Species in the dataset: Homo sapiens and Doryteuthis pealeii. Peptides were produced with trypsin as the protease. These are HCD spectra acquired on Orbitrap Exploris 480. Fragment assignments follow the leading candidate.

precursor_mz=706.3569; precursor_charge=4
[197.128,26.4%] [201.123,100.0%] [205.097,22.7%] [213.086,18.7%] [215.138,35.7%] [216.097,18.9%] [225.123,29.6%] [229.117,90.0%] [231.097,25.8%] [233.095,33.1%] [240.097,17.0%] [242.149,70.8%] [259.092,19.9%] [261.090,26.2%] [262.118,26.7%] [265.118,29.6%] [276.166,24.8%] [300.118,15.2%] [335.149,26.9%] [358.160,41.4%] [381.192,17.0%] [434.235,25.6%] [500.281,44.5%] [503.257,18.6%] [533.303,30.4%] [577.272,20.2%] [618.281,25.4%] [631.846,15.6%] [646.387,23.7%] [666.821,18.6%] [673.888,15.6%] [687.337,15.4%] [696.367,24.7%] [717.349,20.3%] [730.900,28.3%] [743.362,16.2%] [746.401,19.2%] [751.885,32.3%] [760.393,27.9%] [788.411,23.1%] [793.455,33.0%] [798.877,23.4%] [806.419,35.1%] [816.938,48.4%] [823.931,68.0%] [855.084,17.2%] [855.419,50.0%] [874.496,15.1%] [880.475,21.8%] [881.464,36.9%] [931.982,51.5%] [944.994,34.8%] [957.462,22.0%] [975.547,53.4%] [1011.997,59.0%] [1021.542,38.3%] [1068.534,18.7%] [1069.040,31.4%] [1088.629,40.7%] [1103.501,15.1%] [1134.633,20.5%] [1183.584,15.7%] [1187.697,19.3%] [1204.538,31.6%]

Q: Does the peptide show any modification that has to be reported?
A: Yes, list carbamidomethylation on C8 and carbamidomethylation on C22.

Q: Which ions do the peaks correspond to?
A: 335.149 [y(2)+ +C[Carbamidomethyl]R], 577.272 [y(4)+ +LE], 806.419 [y(6)+ +TK], 1021.542 [y(8)+ +SK], 1134.633 [y(9)+ +L], 631.846 [y(10)++ +Q], 696.367 [y(11)++ +E], 760.393 [y(12)++ +Q], 816.938 [y(13)++ +L], 881.464 [y(14)++ +E], 931.982 [y(15)++ +T], 1011.997 [y(16)++ +C[Carbamidomethyl]], 1068.534 [y(17)++ +L], 1183.584 [y(19)++ +TE], 242.149 [b(2)+ +LQ], 788.411 [y(6)-H2O+], 751.885 [y(12)-NH3++], 225.123 [b(2)-NH3+], 1069.040 [y(17)++ M+1]

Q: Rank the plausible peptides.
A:
1. LQQSTELC[Carbamidomethyl]TELQEQLSKTKLEC[Carbamidomethyl]R - 99%

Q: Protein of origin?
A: Dixin (Dix, A0A8E6UIC7, Doryteuthis pealeii), residues 331 to 353.

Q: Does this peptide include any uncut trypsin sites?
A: Uncut after K17 and K19; total 2.

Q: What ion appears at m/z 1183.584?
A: Identity of m/z 1183.584: y(19)++ - the last 19 residues (TELCTELQEQLSKTKLECR), charge 2+.

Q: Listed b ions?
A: b2.